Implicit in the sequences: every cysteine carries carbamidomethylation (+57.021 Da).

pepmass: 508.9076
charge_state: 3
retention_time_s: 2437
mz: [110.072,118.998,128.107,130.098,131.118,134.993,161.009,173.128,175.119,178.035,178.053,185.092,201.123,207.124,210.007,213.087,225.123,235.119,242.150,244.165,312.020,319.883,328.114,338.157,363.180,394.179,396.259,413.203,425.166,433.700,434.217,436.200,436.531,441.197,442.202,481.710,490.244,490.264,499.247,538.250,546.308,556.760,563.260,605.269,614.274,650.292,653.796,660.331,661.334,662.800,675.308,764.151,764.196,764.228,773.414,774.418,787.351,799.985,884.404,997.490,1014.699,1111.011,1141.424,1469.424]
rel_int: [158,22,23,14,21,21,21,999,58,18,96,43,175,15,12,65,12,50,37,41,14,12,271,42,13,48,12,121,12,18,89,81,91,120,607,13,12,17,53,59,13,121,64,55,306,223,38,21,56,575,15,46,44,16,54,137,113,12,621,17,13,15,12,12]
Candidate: SLPDDLPHSEAGMR [99%]
Mods: none | Elemental formula: C63H101N19O23S | Calculated mass: 1523.7038 Da | Matched intensity: 83% | Species: Homo sapiens | Observed mass: 1523.701 Da
Labelled peaks: 175.119 [y1], 363.180 [y3], 434.217 [y4], 563.260 [y5], 650.292 [y6], 787.351 [y7], 394.179 [y7^2], 884.404 [y8], 997.490 [y9], 499.247 [y9^2], 556.760 [y10^2], 614.274 [y11^2], 662.800 [y12^2], 442.202 [y12^3], 201.123 [b2], 413.203 [b4], 433.700 [y8-18^2], 490.244 [y9-18^2], 605.269 [y11-18^2], 653.796 [y12-18^2], 173.128 [a2], 185.092 [int(PD-28)], 207.124 [int(PH-28)], 213.087 [int(PD)], 235.119 [int(PH)], 328.114 [int(PDD)], 441.197 [int(LPDD)], 538.250 [int(PDDLP)], 675.308 [int(PDDLPH)], 110.072 [imm(H)]

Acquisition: Sample: Homo sapiens. The sample: strain: U2OS; material: cells; extract: SUMO-modified peptides enriched; method: Q Exactive HF, fractionated; fraction: fraction 1. Fragment ions were generated by HCD.